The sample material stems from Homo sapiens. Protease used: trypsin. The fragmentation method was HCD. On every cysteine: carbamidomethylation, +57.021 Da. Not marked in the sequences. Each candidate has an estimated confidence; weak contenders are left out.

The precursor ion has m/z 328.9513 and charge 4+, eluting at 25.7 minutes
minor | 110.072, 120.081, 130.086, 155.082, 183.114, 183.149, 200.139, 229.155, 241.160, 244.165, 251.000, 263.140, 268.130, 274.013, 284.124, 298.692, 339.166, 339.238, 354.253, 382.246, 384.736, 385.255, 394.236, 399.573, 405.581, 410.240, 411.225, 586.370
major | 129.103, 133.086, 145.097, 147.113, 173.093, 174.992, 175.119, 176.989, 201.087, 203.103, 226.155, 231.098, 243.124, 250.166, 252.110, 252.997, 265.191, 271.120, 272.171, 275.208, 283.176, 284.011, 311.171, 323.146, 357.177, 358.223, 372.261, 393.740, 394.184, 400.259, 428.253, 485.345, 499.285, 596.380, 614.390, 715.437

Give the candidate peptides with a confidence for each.
1. VKAEVATELPKK (prob. 99%)

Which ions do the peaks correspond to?
| m/z | ion |
|---|---|
| 129.10 | y1-H2O |
| 130.09 | y1-NH3 |
| 147.11 | y1 |
| 275.21 | y2 |
| 298.69 | y5-H2O 2+ |
| 339.24 | internal-LPK |
| 354.25 | y3-H2O |
| 358.22 | y6 2+ |
| 372.26 | y3 |
| 384.74 | y7-H2O 2+ |
| 393.74 | y7 2+ |
| 410.24 | b4-H2O |
| 411.23 | b4-NH3 |
| 428.25 | b4 |
| 485.35 | y4 |
| 499.29 | y9-NH3 2+ |
| 596.38 | y5-H2O |
| 614.39 | y5 |
| 715.44 | y6 |

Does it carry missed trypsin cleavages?
2 missed: after K2 and K11.

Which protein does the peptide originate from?
Chromodomain-helicase-DNA-binding protein 1-like (CHD1L, Q86WJ1), residues 262 to 273.

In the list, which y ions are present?
y1, y2, y3, y4, y5, y6 and y7.

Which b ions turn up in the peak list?
b4.